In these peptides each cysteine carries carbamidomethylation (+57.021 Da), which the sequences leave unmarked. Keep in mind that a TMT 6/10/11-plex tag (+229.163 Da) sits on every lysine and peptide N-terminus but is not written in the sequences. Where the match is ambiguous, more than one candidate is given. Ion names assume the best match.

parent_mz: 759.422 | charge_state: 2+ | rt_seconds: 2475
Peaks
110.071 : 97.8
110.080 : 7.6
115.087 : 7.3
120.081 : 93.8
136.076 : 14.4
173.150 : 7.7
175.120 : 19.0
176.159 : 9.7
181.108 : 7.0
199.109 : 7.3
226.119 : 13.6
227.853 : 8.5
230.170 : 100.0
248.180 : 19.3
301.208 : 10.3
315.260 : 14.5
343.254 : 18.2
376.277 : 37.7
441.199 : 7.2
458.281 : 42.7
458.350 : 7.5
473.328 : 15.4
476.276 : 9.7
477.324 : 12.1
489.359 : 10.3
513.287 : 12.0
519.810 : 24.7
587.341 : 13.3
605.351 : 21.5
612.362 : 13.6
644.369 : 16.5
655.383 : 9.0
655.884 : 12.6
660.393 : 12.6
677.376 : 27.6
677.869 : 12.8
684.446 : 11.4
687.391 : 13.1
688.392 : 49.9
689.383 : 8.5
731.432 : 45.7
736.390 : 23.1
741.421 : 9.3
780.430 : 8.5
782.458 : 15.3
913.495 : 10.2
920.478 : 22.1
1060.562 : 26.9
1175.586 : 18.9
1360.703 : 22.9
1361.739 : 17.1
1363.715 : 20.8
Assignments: y1 +R 175.120; y7 782.458; y8 +M 913.495; y9 +F 1060.562; y10 +D 1175.586; b1 +L 343.254; b2 +D 458.281; b3 +F 605.351; b4 +M 736.390; b6 +PS 920.478; b3-H2O 587.341; a1 315.260; immonium F 120.081; tag ion 230.170
First choice: LDFMPSPQVVR (secure)
Mods: only the fixed ones
Bonds covered: 6 of 10
Protein match: Biotinidase (BTD, P43251)
Protein's organism: Homo sapiens
Precursor neutral mass: 1516.829 Da
Order not shown by the fragments: P5-S6, P7-V10

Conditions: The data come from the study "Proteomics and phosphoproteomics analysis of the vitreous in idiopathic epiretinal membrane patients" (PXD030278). Sample: Homo sapiens. The proteins had been digested by trypsin. The mass spectrometer used was Orbitrap Exploris 480, with HCD as the fragmentation method.